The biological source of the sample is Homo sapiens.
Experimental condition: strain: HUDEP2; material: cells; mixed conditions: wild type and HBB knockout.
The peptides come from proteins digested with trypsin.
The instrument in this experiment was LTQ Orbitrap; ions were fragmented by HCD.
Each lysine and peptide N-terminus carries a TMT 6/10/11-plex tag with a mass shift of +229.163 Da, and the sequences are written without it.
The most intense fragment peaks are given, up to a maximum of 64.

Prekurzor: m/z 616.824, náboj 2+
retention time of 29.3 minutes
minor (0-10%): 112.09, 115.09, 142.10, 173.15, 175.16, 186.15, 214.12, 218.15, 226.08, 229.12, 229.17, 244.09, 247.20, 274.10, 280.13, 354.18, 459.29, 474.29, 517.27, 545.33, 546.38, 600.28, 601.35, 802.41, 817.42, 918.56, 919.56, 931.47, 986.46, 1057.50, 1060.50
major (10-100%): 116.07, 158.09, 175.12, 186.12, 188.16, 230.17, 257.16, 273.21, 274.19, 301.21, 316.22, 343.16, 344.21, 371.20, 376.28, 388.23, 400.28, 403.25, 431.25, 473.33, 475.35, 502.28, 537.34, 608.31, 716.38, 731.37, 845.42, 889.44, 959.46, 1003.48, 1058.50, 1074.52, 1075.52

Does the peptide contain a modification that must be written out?
No, none to report.

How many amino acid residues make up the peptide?
9 residues in total.

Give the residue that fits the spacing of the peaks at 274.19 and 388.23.
The match is asparagine (N): gap 114.04, residue mass 114.04.

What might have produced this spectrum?
  NSADVENVR (0.98)

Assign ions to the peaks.
112.09 (imm R-NH3), 158.09 (y1-NH3), 175.12 (y1), 186.12 (internal NV-CO), 214.12 (internal NV), 226.08 (internal EN-H2O), 229.12 (internal VE), 230.17 (tag ion), 244.09 (internal EN), 257.16 (y2-NH3), 274.10 (internal SAD), 274.19 (y2), 316.22 (a1), 343.16 (internal VEN), 344.21 (b1), 371.20 (y3-NH3), 388.23 (y3), 403.25 (a2), 431.25 (b2), 474.29 (a3), 502.28 (b3), 517.27 (y4), 600.28 (b4-NH3), 608.31 (precursor-NH3++), 716.38 (b5), 731.37 (y6), 802.41 (y7), 817.42 (a6), 845.42 (b6), 889.44 (y8), 931.47 (a7), 959.46 (b7)

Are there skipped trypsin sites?
No site was missed.